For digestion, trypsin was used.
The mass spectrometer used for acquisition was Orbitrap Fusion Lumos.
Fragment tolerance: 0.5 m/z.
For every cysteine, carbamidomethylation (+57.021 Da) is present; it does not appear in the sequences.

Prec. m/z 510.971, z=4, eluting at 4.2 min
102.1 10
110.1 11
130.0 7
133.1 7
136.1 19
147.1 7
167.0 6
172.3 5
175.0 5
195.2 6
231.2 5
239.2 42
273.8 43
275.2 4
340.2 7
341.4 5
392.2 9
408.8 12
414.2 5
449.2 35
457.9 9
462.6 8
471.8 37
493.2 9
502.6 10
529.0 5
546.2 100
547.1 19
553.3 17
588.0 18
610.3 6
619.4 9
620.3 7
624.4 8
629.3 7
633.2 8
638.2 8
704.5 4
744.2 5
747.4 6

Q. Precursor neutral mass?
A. The neutral mass is 2039.855 Da, from (m/z − 1.00728) × 4.

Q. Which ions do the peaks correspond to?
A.
546.2,y5
273.8,y5++
239.2,b2
471.8,b8++
449.2,y4
136.1,immonium Y
547.1,y5 13C
553.3,b9++
110.1,immonium H
392.2,y3
633.2,b10++
624.4,b10-H2O++
340.2,b3
175.0,y1

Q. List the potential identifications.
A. THTGERPYYCTEPGCGR (very strong)